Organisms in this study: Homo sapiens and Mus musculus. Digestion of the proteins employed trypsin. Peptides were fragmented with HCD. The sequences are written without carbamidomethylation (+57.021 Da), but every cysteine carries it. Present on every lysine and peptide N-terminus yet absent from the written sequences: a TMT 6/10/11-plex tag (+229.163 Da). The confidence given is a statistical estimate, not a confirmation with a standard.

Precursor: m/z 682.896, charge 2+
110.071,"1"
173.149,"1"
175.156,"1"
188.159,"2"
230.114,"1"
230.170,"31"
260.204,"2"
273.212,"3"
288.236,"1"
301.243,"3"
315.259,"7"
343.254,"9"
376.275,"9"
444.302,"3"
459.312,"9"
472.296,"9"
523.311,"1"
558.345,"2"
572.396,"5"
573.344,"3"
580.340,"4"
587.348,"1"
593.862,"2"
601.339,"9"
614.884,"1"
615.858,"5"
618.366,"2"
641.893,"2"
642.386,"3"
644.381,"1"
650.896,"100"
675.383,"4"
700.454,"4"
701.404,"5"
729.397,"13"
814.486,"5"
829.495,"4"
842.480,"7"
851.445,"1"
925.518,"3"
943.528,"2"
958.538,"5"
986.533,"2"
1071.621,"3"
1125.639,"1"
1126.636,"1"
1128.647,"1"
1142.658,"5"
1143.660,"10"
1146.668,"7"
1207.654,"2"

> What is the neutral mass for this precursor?
Take the m/z, subtract 1.00728, multiply what remains by 2, and you get 1363.777 Da.

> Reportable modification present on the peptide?
Yes, it has oxidation on M6.

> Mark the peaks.
230.170 (tag ion), 315.259 (a1+), 343.254 (b1+), 376.275 (y1+), 444.302 (a2+), 459.312 (y2-CH4SO+), 472.296 (b2+), 523.311 (y2+), 572.396 (y3-CH4SO+), 573.344 (a3+), 601.339 (b3+), 650.896 (p-CH4SO++), 700.454 (y4-CH4SO+), 701.404 (a4+), 729.397 (b4+), 814.486 (a5+), 829.495 (y5-CH4SO+), 842.480 (b5+), 925.518 (b6-CH4SO+), 958.538 (y6-CH4SO+)

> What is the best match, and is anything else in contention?
1. LEEQLM(ox)K: 99%

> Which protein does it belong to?
DNA topoisomerase 1 (TOP1, P11387, Homo sapiens), residues 694 to 700 (other genes whose proteins hold it: 2).

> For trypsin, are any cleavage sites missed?
No missed cleavages.

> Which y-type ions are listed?
y1 and y2.